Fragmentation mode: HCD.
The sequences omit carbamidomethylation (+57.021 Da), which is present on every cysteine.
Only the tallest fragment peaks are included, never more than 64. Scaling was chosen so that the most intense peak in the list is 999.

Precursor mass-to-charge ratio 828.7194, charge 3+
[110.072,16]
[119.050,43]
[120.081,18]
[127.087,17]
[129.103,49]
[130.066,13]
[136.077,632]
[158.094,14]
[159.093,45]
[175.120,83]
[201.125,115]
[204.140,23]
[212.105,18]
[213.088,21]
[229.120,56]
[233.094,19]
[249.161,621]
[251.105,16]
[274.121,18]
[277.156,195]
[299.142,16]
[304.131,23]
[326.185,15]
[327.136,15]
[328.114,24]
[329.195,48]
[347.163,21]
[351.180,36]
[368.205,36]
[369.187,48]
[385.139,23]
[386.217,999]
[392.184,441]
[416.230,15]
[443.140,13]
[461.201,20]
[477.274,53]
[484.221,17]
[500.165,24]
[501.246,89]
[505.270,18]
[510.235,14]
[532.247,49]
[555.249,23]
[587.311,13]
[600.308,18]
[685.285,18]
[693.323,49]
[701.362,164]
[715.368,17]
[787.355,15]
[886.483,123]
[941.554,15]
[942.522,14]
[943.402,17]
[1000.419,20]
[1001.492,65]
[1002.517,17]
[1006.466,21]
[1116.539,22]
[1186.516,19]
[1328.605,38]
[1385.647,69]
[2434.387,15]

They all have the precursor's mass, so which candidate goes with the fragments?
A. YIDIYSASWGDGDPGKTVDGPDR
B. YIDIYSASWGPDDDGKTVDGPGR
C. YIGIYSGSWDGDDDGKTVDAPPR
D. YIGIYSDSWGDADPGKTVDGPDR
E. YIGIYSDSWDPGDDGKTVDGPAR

B
The b and y ions that match come to 7 for A, 15 for B, 2 for C, 3 for D and 3 for E.

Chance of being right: 99%
Peak assignments:
- 175.120: y1
- 329.195: y3
- 386.217: y4
- 501.246: y5
- 600.308: y6
- 701.362: y7
- 351.180: y7^2
- 886.483: y9
- 1116.539: y11
- 1328.605: y13
- 1385.647: y14
- 693.323: y14^2
- 277.156: b2
- 392.184: b3
- 505.270: b4
- 158.094: y1-NH3
- 368.205: y4-H2O
- 369.187: y4-NH3
- 484.221: y5-NH3
- 249.161: a2
- 477.274: a4
- 201.125: internal-TV
- 212.105: internal-GPG
- 213.088: internal-PD
- 229.120: internal-ID
- 233.094: internal-YS-H2O
- 251.105: internal-YS
- 274.121: internal-SW
- 328.114: internal-PDD
- 385.139: internal-GPDD
- 443.140: internal-PDDD
- 500.165: internal-PDDDG
- 136.077: immonium Y
- 159.093: immonium W